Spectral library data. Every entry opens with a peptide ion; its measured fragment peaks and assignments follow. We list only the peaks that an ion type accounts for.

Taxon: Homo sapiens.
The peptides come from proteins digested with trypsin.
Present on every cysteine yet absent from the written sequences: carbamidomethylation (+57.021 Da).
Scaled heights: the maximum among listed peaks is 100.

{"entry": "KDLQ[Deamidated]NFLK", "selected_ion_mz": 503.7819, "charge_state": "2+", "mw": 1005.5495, "mz_values": [101.107,120.081,129.102,130.086,147.112,201.123,226.118,227.102,229.117,234.123,244.092,244.128,260.196,262.118,339.202,357.175,357.212,358.157,375.200,391.159,407.263,468.243,472.202,495.267,521.306,582.290,583.269,600.296,650.347,719.369,729.355,730.338,747.364,763.432,832.451,860.449,878.459], "intensity_values": [6,79,100,39,48,7,9,13,5,4,6,9,19,6,3,7,4,5,5,7,12,3,8,19,17,4,22,13,15,5,5,16,19,34,4,10,78], "assignment": ["a1+","imm. F","y1-H2O+","y1-NH3+","y1+","DL-CO internal","b2-H2O+","b2-NH3+","DL internal","NF-CO internal","Q[Deamidated]N internal","b2+","y2+","NF internal","b3-H2O+","LQ[Deamidated]N internal","b3+","DLQ[Deamidated] internal","NFL internal","Q[Deamidated]NF internal","y3+","b4-H2O+","DLQ[Deamidated]N internal","prec-NH3++","y4+","b5-H2O+","b5-NH3+","b5+","y5+","a6+","b6-H2O+","b6-NH3+","b6+","y6+","a7+","b7+","y7+"]}
Probability: 95%